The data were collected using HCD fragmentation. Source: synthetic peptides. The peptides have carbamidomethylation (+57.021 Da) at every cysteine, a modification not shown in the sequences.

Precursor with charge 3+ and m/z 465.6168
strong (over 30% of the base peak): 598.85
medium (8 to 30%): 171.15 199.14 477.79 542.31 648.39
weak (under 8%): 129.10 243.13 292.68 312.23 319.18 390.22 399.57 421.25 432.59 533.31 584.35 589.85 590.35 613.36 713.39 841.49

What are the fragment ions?
  171.15 a2
  199.14 b2
  243.13 LE internal
  292.68 y5^2
  312.23 b3
  399.57 y10^3
  421.25 y7^2
  432.59 y11^3
  477.79 y8^2
  533.31 y9-H2O^2
  542.31 y9^2
  584.35 y5
  589.85 y10-H2O^2
  590.35 y10-H2O^2 M+1
  598.85 y10^2
  648.39 y11^2
  713.39 y6
  841.49 y7

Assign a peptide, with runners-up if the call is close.
VVLELKEPQALR
Estimated confidence: very strong, 99%